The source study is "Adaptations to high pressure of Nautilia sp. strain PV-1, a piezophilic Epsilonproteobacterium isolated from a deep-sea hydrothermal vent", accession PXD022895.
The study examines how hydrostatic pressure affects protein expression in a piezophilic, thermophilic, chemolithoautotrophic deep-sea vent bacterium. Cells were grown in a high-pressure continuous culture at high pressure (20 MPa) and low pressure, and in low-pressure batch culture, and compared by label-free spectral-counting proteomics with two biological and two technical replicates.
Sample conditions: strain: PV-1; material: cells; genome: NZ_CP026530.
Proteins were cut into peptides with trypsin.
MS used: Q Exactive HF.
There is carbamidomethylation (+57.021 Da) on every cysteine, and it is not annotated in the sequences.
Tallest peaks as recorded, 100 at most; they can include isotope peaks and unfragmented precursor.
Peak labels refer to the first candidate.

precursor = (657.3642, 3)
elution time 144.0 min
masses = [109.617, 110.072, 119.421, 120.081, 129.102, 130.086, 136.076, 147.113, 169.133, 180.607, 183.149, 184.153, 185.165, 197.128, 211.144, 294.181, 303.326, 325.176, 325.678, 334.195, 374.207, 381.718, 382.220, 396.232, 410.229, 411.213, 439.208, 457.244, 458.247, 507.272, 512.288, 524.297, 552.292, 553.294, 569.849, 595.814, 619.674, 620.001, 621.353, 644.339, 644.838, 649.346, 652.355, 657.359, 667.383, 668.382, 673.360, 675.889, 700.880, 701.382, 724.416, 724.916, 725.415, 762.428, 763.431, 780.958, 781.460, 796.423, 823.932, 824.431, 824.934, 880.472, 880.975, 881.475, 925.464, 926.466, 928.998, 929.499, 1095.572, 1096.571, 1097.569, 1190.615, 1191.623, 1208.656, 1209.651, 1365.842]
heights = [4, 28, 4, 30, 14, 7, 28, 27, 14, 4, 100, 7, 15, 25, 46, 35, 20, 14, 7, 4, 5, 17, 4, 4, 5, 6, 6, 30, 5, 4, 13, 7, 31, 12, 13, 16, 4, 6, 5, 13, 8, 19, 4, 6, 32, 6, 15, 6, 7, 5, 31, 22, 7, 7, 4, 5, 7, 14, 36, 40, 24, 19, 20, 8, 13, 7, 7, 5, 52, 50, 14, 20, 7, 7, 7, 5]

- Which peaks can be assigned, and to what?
  147.113 y1 | 294.181 y2 | 457.244 y3 | 667.383 y5 | 334.195 y5^2+ | 796.423 y6 | 925.464 y7 | 1095.572 y9 | 1208.656 y10 | 673.360 y11^2+ | 823.932 y14^2+ | 880.472 y15^2+ | 928.998 y16^2+ | 211.144 b2 | 762.428 b7 | 381.718 b7^2+ | 652.355 b12^2+ | 700.880 b13^2+ | 129.102 y1-18 | 130.086 y1-17 | 183.149 a2 | 657.359 p^3+ | 374.207 internal PIY | 439.208 internal GPFH | 512.288 internal PIGPF | 552.292 internal PFHIG | 649.346 internal PIGPFH | 110.072 immonium H | 120.081 immonium F | 136.076 immonium Y | 184.153 a2 13C | 382.220 b7^2+ 13C | 458.247 y3 13C | 553.294 internal PFHIG 13C | 668.382 y5 13C | 701.382 b13^2+ 13C | 763.431 b7 13C | 824.431 y14^2+ 13C | 824.934 y14^2+ 13C2 | 880.975 y15^2+ 13C | 881.475 y15^2+ 13C2 | 926.466 y7 13C | 929.499 y16^2+ 13C | 1096.571 y9 13C | 1097.569 y9 13C2 | 1209.651 y10 13C

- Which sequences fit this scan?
  IPIGPFHIGLEEPIYFK
Assignment confidence: very high, 99%

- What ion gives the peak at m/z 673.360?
  m/z 673.360 is due to y11^2+, that is, the last 11 residues (HIGLEEPIYFK), charge 2+.

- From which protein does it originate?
  Carbon monoxide-induced hydrogenase, large subunit (NAMH_1057, B9L9Z8, Nautilia profundicola), residues 5 to 21.

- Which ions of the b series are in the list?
  b2, b7, b12 and b13.

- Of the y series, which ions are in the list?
  y1, y2, y3, y5, y6, y7, y9, y10, y11, y14, y15 and y16.